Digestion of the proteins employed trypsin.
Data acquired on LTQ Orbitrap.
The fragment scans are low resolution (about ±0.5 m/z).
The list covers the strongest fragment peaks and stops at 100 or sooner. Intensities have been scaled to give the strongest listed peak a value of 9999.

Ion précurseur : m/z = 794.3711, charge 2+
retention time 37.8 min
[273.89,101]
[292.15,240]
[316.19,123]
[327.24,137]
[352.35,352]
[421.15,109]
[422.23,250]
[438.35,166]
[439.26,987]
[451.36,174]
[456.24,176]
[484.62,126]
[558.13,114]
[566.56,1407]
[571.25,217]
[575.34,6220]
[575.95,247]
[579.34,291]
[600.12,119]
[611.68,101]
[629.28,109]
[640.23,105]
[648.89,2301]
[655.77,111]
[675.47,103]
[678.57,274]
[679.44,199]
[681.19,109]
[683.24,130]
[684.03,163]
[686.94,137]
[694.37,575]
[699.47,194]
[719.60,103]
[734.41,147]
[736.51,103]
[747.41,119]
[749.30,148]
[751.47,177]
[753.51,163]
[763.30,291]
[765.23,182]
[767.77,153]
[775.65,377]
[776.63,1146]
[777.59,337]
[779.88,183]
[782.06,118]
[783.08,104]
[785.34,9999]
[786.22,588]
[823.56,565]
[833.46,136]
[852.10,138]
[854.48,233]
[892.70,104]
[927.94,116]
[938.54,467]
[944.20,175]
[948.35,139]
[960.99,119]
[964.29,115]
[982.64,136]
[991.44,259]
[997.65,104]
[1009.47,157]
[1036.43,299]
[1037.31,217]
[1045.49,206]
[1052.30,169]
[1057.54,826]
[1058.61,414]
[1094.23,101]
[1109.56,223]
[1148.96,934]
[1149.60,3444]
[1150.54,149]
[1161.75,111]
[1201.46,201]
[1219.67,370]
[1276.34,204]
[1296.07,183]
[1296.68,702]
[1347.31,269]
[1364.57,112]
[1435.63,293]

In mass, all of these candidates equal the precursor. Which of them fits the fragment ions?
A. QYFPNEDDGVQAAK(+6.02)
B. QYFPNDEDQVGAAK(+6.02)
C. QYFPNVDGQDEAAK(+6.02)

QYFPNDEDQVGAAK(+6.02), candidate B.

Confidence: very strong
Peak annotations: {"b2": 292.15, "y4": 352.35, "b3-NH3": 422.23, "b3": 439.26, "y11-H2O++": 566.56, "y11++": 575.34, "y6": 579.34, "y12++": 648.89, "y7": 694.37, "precursor-H2O++": 785.34, "y8": 823.56, "y9": 938.54, "b8-H2O": 991.44, "a9": 1109.56, "y11": 1149.60, "y11 isotope": 1150.54, "b10-NH3": 1219.67, "y12": 1296.68, "b13": 1435.63}